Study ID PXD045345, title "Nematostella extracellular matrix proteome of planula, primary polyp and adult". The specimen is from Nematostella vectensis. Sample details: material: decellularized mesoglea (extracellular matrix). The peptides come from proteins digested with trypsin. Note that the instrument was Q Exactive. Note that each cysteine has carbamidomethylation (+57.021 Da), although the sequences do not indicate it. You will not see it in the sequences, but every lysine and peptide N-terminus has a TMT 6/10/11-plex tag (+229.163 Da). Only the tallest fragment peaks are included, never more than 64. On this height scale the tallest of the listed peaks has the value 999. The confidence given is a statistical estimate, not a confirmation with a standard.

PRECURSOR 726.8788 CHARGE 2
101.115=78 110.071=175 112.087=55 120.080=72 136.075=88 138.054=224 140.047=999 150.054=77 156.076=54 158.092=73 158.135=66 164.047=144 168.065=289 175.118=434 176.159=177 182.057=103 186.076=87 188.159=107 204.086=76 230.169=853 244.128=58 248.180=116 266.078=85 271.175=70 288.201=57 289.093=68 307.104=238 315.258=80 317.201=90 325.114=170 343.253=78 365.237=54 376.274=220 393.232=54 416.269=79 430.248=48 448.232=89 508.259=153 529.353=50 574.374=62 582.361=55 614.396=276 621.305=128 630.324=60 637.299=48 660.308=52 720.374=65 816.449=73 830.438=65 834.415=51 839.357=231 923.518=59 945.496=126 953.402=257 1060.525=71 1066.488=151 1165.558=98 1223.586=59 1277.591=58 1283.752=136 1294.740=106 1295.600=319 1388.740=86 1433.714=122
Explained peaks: y1 = 175.118; y2 = 288.201; y5 = 614.396; y7 = 816.449; y8 = 945.496; y9 = 1060.525; b1 = 393.232; b2 = 508.259; b3 = 637.299; b5 = 839.357; b6 = 953.402; b7 = 1066.488; b8 = 1165.558; y1-NH3 = 158.092; y2-NH3 = 271.175; a1 = 365.237; imm(R-NH3) = 112.087; imm(Y) = 136.075; whole tag = 230.169
Suggested sequence: YDESDNIVIR
Conf.: 99%
Theoretical neutral mass: 1451.7459 Da | Explained intensity: 36% | Backbone bonds with an ion: 8 of 9 | Stretches of unproven order: S4-D5